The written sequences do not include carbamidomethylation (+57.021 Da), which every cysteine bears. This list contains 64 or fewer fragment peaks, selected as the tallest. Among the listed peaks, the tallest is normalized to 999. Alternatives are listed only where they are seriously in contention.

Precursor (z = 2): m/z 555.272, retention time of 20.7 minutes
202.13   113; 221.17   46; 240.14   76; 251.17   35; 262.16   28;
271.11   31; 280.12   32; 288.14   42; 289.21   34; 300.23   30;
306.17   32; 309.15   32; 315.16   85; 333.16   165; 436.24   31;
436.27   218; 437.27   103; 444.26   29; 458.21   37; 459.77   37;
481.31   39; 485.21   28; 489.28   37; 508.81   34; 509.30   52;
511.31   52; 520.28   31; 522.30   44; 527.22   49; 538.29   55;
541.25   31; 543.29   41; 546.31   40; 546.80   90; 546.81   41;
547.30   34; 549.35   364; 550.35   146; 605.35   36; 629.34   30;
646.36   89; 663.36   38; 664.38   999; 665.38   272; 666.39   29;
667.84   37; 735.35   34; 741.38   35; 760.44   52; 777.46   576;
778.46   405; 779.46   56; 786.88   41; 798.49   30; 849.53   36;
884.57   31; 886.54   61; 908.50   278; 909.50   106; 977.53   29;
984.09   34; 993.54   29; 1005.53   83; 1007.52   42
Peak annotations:
* 289.21 = y2 +NR
* 436.27 = y3 +F
* 549.35 = y4 +I
* 664.38 = y5 +D
* 777.46 = y6 +L
* 908.50 = y7 +M
* 202.13 = b2 +NS
* 333.16 = b3 +M
* 760.44 = y6-NH3
* 977.53 = y8-H2O
* 315.16 = b3-H2O
* 543.29 = b5-H2O
* 646.36 = y5-H2O or a6
* 546.31 = precursor-H2O 2+
* 550.35 = y4 13C
* 665.38 = y5 13C
* 909.50 = y7 13C
Candidates, best first:
1. NSMLDIFNR (prob. 0.99)
PTMs: none
Elemental formula: C47H76N14O15S
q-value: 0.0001
Source protein: SAGA complex/NuA4 acetyltransferase complex subunit TRA1 (TRA1, P38811)
Organism: Saccharomyces cerevisiae
Stretches of unproven order: N1-S2, N8-R9

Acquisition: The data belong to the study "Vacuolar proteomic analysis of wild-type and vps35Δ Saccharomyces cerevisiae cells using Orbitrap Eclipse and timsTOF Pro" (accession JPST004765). Sample origin: Saccharomyces cerevisiae. Sample conditions: strain: BY4741; material: isolated vacuoles; genotype: vps35 deletion; time: stationary phase. Proteins were proteolysed with trypsin. MS2 resolution: low (0.5 m/z tolerance).